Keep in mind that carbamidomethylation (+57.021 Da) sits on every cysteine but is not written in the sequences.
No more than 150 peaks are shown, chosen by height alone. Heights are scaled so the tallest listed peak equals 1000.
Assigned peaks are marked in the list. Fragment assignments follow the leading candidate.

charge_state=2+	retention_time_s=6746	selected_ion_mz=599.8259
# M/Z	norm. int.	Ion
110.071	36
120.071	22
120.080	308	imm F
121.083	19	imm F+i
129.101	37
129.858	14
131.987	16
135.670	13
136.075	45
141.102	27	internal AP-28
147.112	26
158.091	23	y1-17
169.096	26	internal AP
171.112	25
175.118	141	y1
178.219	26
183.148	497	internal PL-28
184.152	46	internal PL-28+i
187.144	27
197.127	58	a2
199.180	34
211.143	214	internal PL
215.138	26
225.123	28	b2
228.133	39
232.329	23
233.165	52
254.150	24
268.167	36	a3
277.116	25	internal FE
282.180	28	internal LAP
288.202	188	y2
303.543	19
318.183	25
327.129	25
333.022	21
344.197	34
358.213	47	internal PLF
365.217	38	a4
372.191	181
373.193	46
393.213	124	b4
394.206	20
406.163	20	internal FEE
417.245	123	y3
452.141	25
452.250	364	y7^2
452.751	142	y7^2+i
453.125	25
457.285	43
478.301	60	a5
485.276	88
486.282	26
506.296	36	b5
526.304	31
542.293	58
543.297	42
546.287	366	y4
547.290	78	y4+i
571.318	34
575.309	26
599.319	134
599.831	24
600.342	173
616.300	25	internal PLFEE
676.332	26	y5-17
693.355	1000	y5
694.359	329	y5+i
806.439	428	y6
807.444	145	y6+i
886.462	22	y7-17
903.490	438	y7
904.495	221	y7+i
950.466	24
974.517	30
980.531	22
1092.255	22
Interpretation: [-18.0106]-ELAPLFEELR
Posterior probability: 0.75
Observed mass: 1197.637 Da

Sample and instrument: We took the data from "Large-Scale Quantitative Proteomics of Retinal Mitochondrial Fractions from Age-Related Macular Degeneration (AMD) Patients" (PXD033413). In terms of species, the sample is from Homo sapiens. Sample details: material: retinal pigment epithelium, organelle-enriched fraction; clinical group: no AMD (Minnesota Grading System stage 1). Proteolysis was carried out with trypsin. Spectra were acquired on Orbitrap Fusion Lumos.